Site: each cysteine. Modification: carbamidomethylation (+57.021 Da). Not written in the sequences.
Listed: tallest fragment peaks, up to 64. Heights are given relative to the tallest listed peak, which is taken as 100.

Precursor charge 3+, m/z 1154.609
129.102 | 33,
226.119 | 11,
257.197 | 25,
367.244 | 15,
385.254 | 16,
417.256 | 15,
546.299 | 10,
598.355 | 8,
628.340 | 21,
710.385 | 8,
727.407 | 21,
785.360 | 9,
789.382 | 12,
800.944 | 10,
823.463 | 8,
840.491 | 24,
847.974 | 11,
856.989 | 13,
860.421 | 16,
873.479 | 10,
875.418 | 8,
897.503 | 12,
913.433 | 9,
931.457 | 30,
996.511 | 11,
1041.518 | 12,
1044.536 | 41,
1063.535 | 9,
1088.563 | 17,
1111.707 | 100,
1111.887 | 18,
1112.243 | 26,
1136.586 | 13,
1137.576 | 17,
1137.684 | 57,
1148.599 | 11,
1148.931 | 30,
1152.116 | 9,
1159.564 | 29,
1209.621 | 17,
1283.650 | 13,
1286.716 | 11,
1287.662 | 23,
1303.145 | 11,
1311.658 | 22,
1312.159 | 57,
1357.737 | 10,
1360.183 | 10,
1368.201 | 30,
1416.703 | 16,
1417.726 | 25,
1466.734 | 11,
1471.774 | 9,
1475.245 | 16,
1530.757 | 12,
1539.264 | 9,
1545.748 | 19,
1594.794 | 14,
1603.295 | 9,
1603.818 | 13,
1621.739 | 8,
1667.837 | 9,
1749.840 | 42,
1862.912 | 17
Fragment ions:
417.26,y3
546.30,y4
789.38,y6
860.42,y7
931.46,y8
1044.54,y9
1159.56,y10
1287.66,y11
1416.70,y12
1545.75,y13
1749.84,y15
875.42,y15^2
1862.91,y16
1088.56,y19^2
1311.66,y23^2
1368.20,y24^2
1417.73,y25^2
1475.25,y26^2
1539.26,y27^2
1603.30,y28^2
257.20,b2
129.10,b2^2
385.25,b3
628.34,b5
727.41,b6
840.49,b7
897.50,b8
1286.72,b11
1357.74,b12
1471.77,b13
856.99,b15^2
1152.12,b20^2
1209.62,b21^2
913.43,y8-18
1303.15,y23-17^2
1466.73,y26-17^2
1530.76,y27-17^2
1594.79,y28-17^2
367.24,b3-18
710.39,b6-17
823.46,b7-17
847.97,b15-18^2
1148.60,parent-18^3
1148.93,parent-17^3
1312.16,y23^2 iso1
Best candidate: KKQQDVLGFLEANKIGFEEKDIAANEENRK (prob. 0.99)
Formula: C151H245N43O50 | Matched intensity: 69% | Backbone bonds with an ion: 22 of 29 | Protein: Adapter SH3BGRL (SH3BGRL, O75368) | Species: Homo sapiens

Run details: The analysed material came from Homo sapiens. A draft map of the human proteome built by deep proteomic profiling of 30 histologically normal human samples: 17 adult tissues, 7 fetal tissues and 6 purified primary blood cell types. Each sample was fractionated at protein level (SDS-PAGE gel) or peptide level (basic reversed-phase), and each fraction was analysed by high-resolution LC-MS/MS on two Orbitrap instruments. Recorded for this sample: clinical group: histologically normal; time: fetal; material: testis; extract: basic reversed-phase peptide fractionation; method: basic reversed-phase fractionation, LTQ Orbitrap Elite; fraction: 28. Digestion protease: trypsin. Fragmentation mode: HCD.